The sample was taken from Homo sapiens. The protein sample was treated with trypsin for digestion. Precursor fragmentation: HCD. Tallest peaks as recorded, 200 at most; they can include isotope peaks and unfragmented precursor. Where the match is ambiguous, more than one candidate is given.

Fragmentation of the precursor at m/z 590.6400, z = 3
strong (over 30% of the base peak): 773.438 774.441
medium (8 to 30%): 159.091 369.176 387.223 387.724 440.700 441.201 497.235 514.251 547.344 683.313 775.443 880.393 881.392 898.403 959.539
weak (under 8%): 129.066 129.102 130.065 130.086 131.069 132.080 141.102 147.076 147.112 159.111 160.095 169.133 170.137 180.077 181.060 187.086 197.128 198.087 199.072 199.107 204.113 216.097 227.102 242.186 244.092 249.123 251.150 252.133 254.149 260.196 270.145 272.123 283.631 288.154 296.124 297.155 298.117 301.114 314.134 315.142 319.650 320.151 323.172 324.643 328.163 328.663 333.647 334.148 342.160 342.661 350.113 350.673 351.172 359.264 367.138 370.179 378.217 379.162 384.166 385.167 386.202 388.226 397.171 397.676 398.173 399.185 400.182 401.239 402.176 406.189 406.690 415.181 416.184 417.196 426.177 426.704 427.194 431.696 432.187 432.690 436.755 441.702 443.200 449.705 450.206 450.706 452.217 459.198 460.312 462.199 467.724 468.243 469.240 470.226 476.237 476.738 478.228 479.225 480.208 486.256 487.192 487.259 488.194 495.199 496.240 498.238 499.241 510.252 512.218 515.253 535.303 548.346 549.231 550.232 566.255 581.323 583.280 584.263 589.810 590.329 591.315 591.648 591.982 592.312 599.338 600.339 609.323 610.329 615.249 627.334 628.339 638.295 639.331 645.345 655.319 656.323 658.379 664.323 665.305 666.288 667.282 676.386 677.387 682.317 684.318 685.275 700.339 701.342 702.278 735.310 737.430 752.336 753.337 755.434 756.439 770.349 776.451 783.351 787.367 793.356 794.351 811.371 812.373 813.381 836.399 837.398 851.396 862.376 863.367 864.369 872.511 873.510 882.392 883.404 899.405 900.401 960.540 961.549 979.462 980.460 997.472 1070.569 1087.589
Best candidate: PVGDQWQSVPESTVLK
Probability: 0.99
PTMs: none
Elemental formula: C79H124N20O26
Calculated monoisotopic mass: 1768.8996 Da
Error: -0.8 ppm
Explained intensity: 69%
Backbone bonds with an ion: 14 of 15
Explained peaks: 773.438 -> y7+ | 774.441 -> y7+ 13C | 387.223 -> y7++ | 497.235 -> b5+ | 880.393 -> b8-H2O+ | 159.091 -> W immonium | 683.313 -> b6+ | 959.539 -> y9+ | 881.392 -> b8-H2O+ 13C | 387.724 -> y7++ 13C | 514.251 -> internal-PESTV | 547.344 -> y5+ | 369.176 -> b4+ | 775.443 -> y7+ 13C2 | 898.403 -> b8+ | 169.133 -> a2+ | 198.087 -> internal-QS-H2O | 627.334 -> internal-PESTVL | 811.371 -> b7+ | 676.386 -> y6+ | 314.134 -> internal-PES | 227.102 -> internal-PE | 960.540 -> y9+ 13C | 197.128 -> b2+ | 684.318 -> b6+ 13C | 498.238 -> b5+ 13C | 415.181 -> internal-PEST | 655.319 -> a6+ | 315.142 -> internal-QW | 899.405 -> b8+ 13C | 147.112 -> y1+ | 872.511 -> y8+ | 882.392 -> b8-H2O+ 13C2 | 666.288 -> b6-NH3+ | 384.166 -> internal-WQS-H2O | 480.208 -> b5-NH3+ | 301.114 -> internal-GDQ | 199.107 -> internal-PE-CO | 812.373 -> b7+ 13C | 260.196 -> y2+ | 479.225 -> b5-H2O+ | 755.434 -> y7-H2O+ | 548.346 -> y5+ 13C | 388.226 -> y7++ 13C2 | 665.305 -> b6-H2O+ | 515.253 -> internal-PESTV 13C | 487.192 -> internal-GDQW | 359.264 -> y3+ | 460.312 -> y4+ | 129.102 -> y1-H2O+ | 628.339 -> internal-PESTVL 13C | 296.124 -> internal-PES-H2O | 270.145 -> internal-STV-H2O | 873.510 -> y8+ 13C | 469.240 -> a5+ | 677.387 -> y6+ 13C | 130.086 -> y1-NH3+ | 160.095 -> W immonium 13C | 370.179 -> b4+ 13C | 656.323 -> a6+ 13C | 979.462 -> b9-H2O+ | 254.149 -> b3+ | 794.351 -> b7-NH3+ | 961.549 -> y9+ 13C2 | 1070.569 -> y10-NH3+ | 288.154 -> internal-STV | 980.460 -> b9-H2O+ 13C | 793.356 -> b7-H2O+ | 378.217 -> y7-H2O++ | 756.439 -> y7-H2O+ 13C | 244.092 -> internal-DQ | 216.097 -> internal-QS | 1087.589 -> y10+ | 443.200 -> internal-QWQ | 400.182 -> internal-VGDQ | 997.472 -> b9+ | 401.239 -> internal-STVL | 900.401 -> b8+ 13C2 | 776.451 -> y7+ 13C3 | 658.379 -> y6-H2O+ | 416.184 -> internal-PEST 13C | 499.241 -> b5+ 13C2 | 385.167 -> internal-WQS-H2O 13C | 402.176 -> internal-WQS | 170.137 -> a2+ 13C | 417.196 -> internal-ESTV | 272.123 -> internal-VGD | 813.381 -> b7+ 13C2 | 242.186 -> y2-H2O+ | 488.194 -> internal-GDQW 13C | 436.755 -> y8++